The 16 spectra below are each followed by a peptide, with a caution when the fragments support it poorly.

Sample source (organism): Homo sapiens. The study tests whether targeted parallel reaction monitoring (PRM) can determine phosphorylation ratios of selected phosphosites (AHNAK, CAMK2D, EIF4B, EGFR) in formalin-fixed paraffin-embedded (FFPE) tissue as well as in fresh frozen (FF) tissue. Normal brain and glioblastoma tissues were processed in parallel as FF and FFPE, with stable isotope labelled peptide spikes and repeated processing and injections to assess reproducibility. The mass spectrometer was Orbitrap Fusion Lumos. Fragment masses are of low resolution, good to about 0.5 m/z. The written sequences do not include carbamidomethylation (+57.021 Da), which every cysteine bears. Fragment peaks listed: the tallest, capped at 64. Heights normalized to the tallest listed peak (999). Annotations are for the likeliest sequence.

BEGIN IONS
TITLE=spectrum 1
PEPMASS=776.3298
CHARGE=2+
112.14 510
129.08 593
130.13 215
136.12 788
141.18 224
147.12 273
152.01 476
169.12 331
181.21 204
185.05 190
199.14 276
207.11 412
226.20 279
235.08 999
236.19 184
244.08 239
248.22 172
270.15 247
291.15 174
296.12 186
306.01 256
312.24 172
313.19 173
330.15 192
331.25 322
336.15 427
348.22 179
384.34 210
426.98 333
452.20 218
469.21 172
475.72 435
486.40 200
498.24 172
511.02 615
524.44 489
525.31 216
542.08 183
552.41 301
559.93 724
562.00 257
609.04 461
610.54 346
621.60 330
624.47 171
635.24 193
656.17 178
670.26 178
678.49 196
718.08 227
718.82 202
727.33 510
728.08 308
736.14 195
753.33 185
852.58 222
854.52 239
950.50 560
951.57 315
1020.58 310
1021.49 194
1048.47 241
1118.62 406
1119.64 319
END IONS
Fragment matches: 129.08: y1-H2O, 147.12: y1, 207.11: a2, 235.08: b2, 313.19: y3-H2O, 331.25: y3, 336.15: b3, 486.40: b5-H2O, 498.24: y4, 609.04: y11 2+, 670.26: b7-H2O, 727.33: precursor-H3PO4 2+, 950.50: y9-H3PO4, 1048.47: y9, 1118.62: y11-H3PO4
Best hit: YATPAPSAKS[+79.9663]S[+79.9663]PSK
Certainty: more likely than not, 75%
Competing matches: YATPAPS[+79.9663]AKSS[+79.9663]PSK [less likely, 10%]; YATPAPSAKS[+79.9663]SPS[+79.9663]K [less likely, 10%]

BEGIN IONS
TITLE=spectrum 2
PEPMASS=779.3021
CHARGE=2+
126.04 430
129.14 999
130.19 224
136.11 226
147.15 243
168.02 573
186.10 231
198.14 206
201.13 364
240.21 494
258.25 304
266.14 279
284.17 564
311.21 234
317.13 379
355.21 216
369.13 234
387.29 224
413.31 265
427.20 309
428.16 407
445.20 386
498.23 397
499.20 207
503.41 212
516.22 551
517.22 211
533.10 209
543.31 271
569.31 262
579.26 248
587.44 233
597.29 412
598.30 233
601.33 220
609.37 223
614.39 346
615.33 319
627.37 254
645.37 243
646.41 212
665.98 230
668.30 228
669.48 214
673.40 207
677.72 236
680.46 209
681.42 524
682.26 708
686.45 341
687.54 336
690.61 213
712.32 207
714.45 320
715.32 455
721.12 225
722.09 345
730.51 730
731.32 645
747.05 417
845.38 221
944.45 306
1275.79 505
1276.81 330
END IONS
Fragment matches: 240.21: b2-H2O, 258.25: b2, 317.13: y4-H3PO4, 369.13: b3-H2O, 387.29: b3, 445.20: y5-H3PO4, 498.23: b4-H2O, 516.22: b4 or y6-H3PO4, 543.31: y5, 587.44: a5, 597.29: b5-H2O or y6-NH3, 614.39: y6, 645.37: y7-H3PO4, 665.98: y13-H3PO4 2+, 668.30: b6-H2O, 686.45: b6, 730.51: precursor-H3PO4 2+, 845.38: y9-H3PO4, 944.45: b8 or y10-H3PO4
Best hit: EKEEVAEEAQS[+79.9663]GGD
Certainty: almost certain, 99%
Competing matches: none

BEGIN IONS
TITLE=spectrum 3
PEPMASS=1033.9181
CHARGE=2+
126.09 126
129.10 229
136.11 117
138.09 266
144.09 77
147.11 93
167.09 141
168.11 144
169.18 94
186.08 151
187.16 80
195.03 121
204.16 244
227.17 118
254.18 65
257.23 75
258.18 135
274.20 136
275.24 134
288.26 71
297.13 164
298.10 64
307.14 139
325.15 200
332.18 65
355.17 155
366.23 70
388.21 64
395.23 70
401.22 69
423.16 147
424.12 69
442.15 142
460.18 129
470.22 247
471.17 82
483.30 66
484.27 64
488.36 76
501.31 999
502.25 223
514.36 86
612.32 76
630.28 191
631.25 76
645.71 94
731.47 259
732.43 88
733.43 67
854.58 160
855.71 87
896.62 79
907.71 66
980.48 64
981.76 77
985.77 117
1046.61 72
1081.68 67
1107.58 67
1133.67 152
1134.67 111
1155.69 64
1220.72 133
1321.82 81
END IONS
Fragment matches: 129.10: y1-H2O, 136.11: imm. Y, 147.11: y1, 227.17: a2, 254.18: b3-H3PO4, 257.23: y2-H2O, 258.18: y2-NH3, 325.15: b4-H3PO4, 395.23: a4, 423.16: b4, 483.30: y4-H2O, 488.36: b5-H3PO4, 501.31: y4, 502.25: y4 isotope, 612.32: y5-H2O, 630.28: y5, 631.25: y5 isotope, 731.47: y6, 732.43: y6 isotope, 1046.61: y9, 1133.67: y10, 1134.67: y10 isotope, 1220.72: y11, 1321.82: y12
Best hit: SS[+79.9663]PAYCTSSSDITEPEQK
Certainty: highly likely, 85%
Competing matches: S[+79.9663]SPAYCTSSSDITEPEQK [less likely, 10%]

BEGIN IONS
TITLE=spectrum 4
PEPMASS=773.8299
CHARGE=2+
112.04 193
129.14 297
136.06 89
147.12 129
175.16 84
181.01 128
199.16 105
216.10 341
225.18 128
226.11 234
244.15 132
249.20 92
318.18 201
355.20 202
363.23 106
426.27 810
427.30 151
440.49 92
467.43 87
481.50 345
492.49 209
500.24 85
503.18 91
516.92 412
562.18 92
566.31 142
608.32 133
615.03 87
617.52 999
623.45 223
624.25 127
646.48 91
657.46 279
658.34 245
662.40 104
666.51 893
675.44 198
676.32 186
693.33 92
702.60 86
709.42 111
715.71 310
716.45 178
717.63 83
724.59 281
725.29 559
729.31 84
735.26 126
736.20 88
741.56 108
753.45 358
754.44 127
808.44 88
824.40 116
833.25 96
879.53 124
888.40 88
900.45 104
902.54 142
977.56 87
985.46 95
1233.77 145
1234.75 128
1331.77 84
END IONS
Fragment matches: no assignments
Best hit: unknown

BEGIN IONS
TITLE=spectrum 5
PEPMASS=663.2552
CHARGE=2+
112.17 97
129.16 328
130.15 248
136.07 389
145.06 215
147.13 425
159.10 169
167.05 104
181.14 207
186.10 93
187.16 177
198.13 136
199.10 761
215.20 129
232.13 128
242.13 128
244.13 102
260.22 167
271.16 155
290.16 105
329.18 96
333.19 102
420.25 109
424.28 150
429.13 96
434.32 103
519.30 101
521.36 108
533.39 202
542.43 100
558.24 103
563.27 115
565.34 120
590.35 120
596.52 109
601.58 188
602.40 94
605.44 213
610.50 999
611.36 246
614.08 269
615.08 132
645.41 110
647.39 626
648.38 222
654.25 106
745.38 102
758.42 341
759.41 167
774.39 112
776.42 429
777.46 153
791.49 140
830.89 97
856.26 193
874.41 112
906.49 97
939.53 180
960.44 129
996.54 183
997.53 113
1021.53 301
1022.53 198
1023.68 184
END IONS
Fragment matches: 129.16: y1-H2O, 136.07: imm. Y, 145.06: b2, 147.13: y1, 159.10: imm. W, 232.13: b3, 271.16: b4-H2O, 333.19: y2, 420.25: y3, 519.30: y8 2+, 521.36: y4, 563.27: b6-H2O, 590.35: y5-H3PO4, 647.39: y6-H3PO4, 648.38: y6-H3PO4 isotope, 654.25: precursor-H2O 2+, 745.38: y6, 776.42: y7-H3PO4, 777.46: y7-H3PO4 isotope, 874.41: y7, 939.53: y8-H3PO4, 996.54: y9-H3PO4, 997.53: y9-H3PO4 isotope
Best hit: SGSGYEGS[+79.9663]TSWK
Certainty: highly likely, 85%
Competing matches: SGSGYEGST[+79.9663]SWK [less likely, 10%]

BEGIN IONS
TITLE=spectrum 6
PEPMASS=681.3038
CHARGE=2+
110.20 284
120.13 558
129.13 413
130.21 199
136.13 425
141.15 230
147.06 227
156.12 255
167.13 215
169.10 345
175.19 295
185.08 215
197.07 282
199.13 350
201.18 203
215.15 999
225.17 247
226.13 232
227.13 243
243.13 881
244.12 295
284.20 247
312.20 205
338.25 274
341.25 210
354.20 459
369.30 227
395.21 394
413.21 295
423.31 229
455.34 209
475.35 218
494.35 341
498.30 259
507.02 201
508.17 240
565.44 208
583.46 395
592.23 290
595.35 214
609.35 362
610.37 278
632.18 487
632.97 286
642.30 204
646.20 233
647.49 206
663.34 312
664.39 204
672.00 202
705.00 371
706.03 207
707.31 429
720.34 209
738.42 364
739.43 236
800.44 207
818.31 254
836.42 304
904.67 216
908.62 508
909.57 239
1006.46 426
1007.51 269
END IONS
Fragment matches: 110.20: imm. H, 156.12: y1, 215.15: a2, 225.17: b2-H2O, 243.13: b2, 338.25: b3-H2O, 354.20: y3, 395.21: b4-H2O, 413.21: b4, 423.31: y4-H3PO4, 475.35: y8 2+, 494.35: y5-H3PO4, 498.30: a5, 592.23: y5, 609.35: y6-H3PO4, 632.18: precursor-H3PO4 2+, 707.31: y6, 738.42: y7-H3PO4, 818.31: y7-H2O, 836.42: y7, 1006.46: y9
Best hit: ELLGLEDAS[+79.9663]PTH
Certainty: highly likely, 95%
Competing matches: none

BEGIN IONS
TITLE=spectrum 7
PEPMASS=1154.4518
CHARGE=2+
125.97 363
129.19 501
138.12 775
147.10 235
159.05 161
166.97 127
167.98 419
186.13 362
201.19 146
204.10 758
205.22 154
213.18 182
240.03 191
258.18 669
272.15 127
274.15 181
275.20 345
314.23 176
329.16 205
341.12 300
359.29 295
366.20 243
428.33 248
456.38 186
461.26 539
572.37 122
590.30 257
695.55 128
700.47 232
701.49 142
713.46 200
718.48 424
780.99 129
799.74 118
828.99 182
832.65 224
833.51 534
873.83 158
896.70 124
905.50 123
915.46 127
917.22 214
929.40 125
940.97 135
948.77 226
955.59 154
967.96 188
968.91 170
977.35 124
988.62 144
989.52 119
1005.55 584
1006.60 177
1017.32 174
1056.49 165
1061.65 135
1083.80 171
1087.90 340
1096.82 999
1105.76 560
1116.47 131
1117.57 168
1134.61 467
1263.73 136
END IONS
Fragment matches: 129.19: y1-H2O, 147.10: y1, 159.05: b2, 258.18: b3, 275.20: y2, 359.29: b4, 428.33: b5-H2O, 461.26: y4, 572.37: y5-H2O, 590.30: y5, 700.47: y6-H2O, 718.48: y6, 832.65: y15-H3PO4 2+, 833.51: y7, 1005.55: y9, 1006.60: y9 isotope, 1105.76: precursor-H3PO4 2+, 1117.57: y10-NH3, 1134.61: y10, 1263.73: y11
Best hit: TGVTSTS[+79.9663]DSEEEGDDQEGEKK
Certainty: less likely, 35%
Competing matches: TGVTS[+79.9663]TSDSEEEGDDQEGEKK [less likely, 30%]; TGVTSTSDS[+79.9663]EEEGDDQEGEKK [less likely, 15%]; TGVTST[+79.9663]SDSEEEGDDQEGEKK [less likely, 10%]

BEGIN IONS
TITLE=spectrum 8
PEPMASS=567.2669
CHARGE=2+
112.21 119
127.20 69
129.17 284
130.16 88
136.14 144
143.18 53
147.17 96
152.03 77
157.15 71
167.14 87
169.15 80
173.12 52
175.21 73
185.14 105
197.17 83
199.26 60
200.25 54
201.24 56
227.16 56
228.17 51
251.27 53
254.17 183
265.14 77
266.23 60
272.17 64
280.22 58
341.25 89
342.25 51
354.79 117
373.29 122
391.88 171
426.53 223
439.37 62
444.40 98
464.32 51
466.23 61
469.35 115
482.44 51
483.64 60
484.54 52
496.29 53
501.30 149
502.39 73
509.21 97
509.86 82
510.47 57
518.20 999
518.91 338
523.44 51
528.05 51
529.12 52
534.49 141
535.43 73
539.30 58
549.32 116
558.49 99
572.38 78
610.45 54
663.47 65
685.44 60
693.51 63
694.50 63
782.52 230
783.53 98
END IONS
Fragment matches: 129.17: y1-H2O, 147.17: y1, 167.14: b2-H3PO4, 254.17: b3-H3PO4, 265.14: b2, 373.29: y3, 391.88: y7 2+, 444.40: y4, 464.32: b5-H3PO4, 518.20: precursor-H3PO4 2+, 558.49: precursor-H2O 2+, 572.38: y5, 663.47: b7-H3PO4, 685.44: y6, 782.52: y7, 783.53: y7 isotope
Best hit: S[+79.9663]PSPLQAPEK
Certainty: more likely than not, 70%
Competing matches: SPS[+79.9663]PLQAPEK [less likely, 25%]

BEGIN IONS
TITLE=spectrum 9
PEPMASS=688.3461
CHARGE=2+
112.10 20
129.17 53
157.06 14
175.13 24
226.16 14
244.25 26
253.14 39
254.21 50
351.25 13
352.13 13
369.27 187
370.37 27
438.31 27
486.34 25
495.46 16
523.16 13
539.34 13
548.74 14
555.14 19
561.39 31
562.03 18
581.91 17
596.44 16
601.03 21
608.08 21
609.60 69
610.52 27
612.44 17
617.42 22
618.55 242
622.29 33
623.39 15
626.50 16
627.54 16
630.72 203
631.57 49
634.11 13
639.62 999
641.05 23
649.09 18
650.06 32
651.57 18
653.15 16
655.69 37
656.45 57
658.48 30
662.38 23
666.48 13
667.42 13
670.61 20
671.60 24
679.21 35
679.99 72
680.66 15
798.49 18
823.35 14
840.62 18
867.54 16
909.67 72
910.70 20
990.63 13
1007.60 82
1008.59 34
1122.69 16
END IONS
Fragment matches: no assignments
Best hit: no reliable match

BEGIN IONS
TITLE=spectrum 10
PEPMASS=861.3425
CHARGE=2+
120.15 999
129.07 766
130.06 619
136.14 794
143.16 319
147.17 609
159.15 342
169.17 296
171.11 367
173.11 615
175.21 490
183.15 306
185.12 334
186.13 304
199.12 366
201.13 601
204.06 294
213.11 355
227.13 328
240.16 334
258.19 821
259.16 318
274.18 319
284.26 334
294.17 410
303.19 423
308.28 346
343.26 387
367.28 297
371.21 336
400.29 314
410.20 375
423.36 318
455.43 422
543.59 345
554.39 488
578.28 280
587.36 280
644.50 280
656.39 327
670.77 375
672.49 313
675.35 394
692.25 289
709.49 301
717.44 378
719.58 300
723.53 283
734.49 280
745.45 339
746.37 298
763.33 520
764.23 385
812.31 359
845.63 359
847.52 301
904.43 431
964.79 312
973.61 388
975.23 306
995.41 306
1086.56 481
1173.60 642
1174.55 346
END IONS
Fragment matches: 173.11: a2, 175.21: y1, 183.15: b2-H2O, 201.13: b2, 240.16: b3-H2O, 258.19: b3, 303.19: y3, 371.21: b4, 675.35: y6, 812.31: precursor-H3PO4 2+, 847.52: y8, 904.43: y9, 1086.56: y11-H3PO4
Best hit: SLGLS[+79.9663]LS[+79.9663]GGDQEDAGR
Certainty: highly likely, 95%
Competing matches: S[+79.9663]LGLSLS[+79.9663]GGDQEDAGR [less likely, 5%]

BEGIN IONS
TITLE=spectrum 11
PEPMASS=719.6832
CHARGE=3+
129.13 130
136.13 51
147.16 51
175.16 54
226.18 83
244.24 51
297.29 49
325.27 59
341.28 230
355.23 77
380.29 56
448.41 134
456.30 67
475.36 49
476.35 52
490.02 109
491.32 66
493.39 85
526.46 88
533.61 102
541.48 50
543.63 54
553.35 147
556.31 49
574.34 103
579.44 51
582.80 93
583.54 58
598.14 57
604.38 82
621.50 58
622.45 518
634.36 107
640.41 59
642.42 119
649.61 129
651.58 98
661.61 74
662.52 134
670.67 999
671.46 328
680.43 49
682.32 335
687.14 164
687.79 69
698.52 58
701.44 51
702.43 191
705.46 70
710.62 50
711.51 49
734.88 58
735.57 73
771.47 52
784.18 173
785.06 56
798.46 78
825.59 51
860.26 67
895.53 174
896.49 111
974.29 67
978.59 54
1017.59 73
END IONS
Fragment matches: 129.13: y1-H2O, 147.16: y1, 226.18: y2-H2O, 244.24: y2, 341.28: y3, 448.41: y9 2+, 490.02: y10-H3PO4 2+, 493.39: b5-H3PO4, 541.48: b10 2+, 574.34: b5-NH3, 582.80: b11-H3PO4 2+, 642.42: y12-H2O 2+, 649.61: y19-H3PO4 3+ or y18 3+, 651.58: y12 2+, 682.32: y19 3+, 701.44: y7, 734.88: y15-H3PO4 2+, 784.18: y15 2+, 798.46: y8, 825.59: y16-H3PO4 2+, 860.26: b17-H3PO4 2+, 895.53: y9, 896.49: y9 isotope, 978.59: y10-H3PO4
Best hit: IPAKT[+79.9663]PPAPKT[+79.9663]PPSSGEPPK
Certainty: almost certain, 99%
Competing matches: none

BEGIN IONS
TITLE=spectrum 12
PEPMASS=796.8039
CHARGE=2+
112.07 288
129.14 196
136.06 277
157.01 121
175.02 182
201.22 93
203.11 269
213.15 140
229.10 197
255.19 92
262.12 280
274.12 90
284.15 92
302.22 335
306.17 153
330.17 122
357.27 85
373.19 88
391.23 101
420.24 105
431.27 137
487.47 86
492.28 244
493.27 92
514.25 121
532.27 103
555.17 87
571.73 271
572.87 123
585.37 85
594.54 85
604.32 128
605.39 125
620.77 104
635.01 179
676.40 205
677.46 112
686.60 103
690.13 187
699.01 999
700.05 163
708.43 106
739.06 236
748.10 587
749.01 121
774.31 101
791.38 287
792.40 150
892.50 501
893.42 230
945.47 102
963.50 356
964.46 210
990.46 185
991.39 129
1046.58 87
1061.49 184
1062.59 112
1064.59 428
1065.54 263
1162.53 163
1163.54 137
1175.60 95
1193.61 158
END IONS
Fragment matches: 175.02: y1 or a2, 203.11: b2, 262.12: y2, 274.12: a3, 284.15: b3-H2O, 302.22: b3, 373.19: y3-H2O, 391.23: y3, 431.27: b4, 492.28: y4, 493.27: y4 isotope, 514.25: b5-H2O, 532.27: b5, 585.37: b6-H2O, 748.10: precursor-H3PO4 2+, 774.31: y6, 791.38: y7-H3PO4, 792.40: y7-H3PO4 isotope, 892.50: y8-H3PO4, 893.42: y8-H3PO4 isotope, 963.50: y9-H3PO4, 964.46: y9-H3PO4 isotope, 990.46: y8, 991.39: y8 isotope, 1061.49: y9, 1062.59: y9 isotope, 1064.59: y10-H3PO4, 1065.54: y10-H3PO4 isotope, 1162.53: y10, 1163.54: y10 isotope, 1193.61: y11-H3PO4
Best hit: SDVETATDS[+79.9663]DTESR
Certainty: highly likely, 85%
Competing matches: SDVETATDSDT[+79.9663]ESR [less likely, 15%]

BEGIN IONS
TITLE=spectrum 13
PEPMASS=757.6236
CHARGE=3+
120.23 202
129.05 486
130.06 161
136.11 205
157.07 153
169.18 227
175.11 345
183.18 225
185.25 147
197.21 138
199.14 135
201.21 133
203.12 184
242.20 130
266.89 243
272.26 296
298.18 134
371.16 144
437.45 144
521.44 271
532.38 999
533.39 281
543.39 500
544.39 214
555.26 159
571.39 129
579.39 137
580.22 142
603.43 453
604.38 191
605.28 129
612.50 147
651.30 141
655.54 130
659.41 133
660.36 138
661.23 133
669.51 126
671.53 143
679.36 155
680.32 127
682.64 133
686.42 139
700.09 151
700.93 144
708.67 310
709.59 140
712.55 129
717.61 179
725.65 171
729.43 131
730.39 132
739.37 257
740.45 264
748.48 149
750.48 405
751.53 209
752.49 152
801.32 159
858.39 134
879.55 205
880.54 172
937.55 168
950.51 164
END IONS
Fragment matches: 120.23: imm. F, 136.11: imm. Y, 175.11: y1 or a2, 203.12: b2, 242.20: b3-H2O, 266.89: y4 2+, 272.26: y2, 371.16: b4-H2O, 532.38: y4, 533.39: y4 isotope, 603.43: y5, 612.50: b11-H3PO4 2+, 708.67: y12-H2O 2+, 712.55: b13-H3PO4 2+, 717.61: y12 2+, 750.48: y6, 751.53: y6 isotope, 858.39: y14 2+, 879.55: y7, 950.51: y8
Best hit: SDGES[+79.9663]DS[+79.9663]PEKEAEFAPYPR
Certainty: about even, 55%
Competing matches: S[+79.9663]DGESDS[+79.9663]PEKEAEFAPYPR [about even, 40%]

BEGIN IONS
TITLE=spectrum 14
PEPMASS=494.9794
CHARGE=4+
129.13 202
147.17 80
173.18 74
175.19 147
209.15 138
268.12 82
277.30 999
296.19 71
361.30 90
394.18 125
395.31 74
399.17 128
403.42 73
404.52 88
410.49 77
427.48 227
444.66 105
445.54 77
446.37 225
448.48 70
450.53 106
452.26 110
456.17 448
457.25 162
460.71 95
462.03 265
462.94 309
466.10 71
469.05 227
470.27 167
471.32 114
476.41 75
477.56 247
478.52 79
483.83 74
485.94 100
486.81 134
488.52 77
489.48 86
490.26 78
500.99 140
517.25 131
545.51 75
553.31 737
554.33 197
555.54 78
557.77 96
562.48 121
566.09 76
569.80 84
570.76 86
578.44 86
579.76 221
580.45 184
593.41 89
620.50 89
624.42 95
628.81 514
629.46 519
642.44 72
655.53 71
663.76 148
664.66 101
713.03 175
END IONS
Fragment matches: 175.19: y1, 209.15: b2, 268.12: a3, 277.30: y5 2+, 296.19: b3, 399.17: y3, 456.17: y4, 457.25: y4 isotope, 553.31: y5, 554.33: y5 isotope, 579.76: b12-H3PO4 2+, 593.41: b11 2+, 624.42: y6, 628.81: b12 2+, 713.03: b14 2+
Best hit: HASSSPES[+79.9663]PKPAPAPGSHR
Certainty: more likely than not, 80%
Competing matches: HASSS[+79.9663]PESPKPAPAPGSHR [less likely, 15%]

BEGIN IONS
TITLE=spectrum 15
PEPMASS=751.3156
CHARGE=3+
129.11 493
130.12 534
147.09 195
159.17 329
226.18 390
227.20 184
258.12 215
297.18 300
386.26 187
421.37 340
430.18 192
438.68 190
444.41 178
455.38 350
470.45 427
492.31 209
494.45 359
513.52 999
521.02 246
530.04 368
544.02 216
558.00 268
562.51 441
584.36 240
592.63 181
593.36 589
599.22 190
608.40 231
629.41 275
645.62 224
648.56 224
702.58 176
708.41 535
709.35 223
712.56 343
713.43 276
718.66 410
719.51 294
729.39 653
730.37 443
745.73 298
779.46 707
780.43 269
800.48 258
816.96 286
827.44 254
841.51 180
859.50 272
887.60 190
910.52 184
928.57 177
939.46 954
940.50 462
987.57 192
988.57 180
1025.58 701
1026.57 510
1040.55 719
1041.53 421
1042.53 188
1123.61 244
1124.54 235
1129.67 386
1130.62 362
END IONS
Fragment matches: 159.17: imm. W, 258.12: b2, 297.18: y5 2+, 386.26: b3, 421.37: b8-H3PO4 2+, 455.38: b4-H3PO4, 470.45: b8 2+ or y8 2+, 492.31: y4, 521.02: y9 2+, 558.00: b10-H3PO4 2+, 593.36: y5, 608.40: b11-H3PO4 2+, 648.56: b11-H2O 2+ or y11-H2O 2+, 708.41: y6, 709.35: y6 isotope, 718.66: precursor-H3PO4 3+, 745.73: precursor-H2O 3+, 779.46: y7, 780.43: y7 isotope, 841.51: b8-H3PO4, 928.57: b9-H3PO4, 939.46: y8 or b8, 1040.55: y9, 1041.53: y9 isotope
Best hit: TRKS[+79.9663]PSSDSWTCADTSTER
Certainty: more likely than not, 80%
Competing matches: TRKSPSSDS[+79.9663]WTCADTSTER [less likely, 15%]

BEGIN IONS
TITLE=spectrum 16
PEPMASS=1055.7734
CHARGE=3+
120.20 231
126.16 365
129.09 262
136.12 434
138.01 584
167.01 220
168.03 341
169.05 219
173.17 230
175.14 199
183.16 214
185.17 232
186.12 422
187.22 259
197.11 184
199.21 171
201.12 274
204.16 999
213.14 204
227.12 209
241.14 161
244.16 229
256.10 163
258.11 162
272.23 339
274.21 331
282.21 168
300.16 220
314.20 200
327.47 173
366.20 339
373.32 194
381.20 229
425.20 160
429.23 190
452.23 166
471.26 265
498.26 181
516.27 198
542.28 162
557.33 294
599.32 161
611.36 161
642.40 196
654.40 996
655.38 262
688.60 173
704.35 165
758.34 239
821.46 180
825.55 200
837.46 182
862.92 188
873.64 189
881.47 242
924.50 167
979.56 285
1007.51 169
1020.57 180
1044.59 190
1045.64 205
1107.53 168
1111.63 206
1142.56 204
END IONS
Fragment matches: 120.20: imm. F, 136.12: imm. Y, 175.14: y1, 185.17: b2, 272.23: y2, 314.20: b3, 373.32: y3, 498.26: b5-H2O, 516.27: b5, 557.33: y5, 654.40: y6, 655.38: y6 isotope, 758.34: b7, 821.46: y7, 825.55: b15-H2O 2+, 881.47: y9-H3PO4, 979.56: y9, 1020.57: b9, 1044.59: y10-H3PO4, 1107.53: b10, 1142.56: y10
Best hit: SPESDLEDFSDETNTENLYGTS[+79.9663]PPSTPR
Certainty: highly likely, 95%
Competing matches: none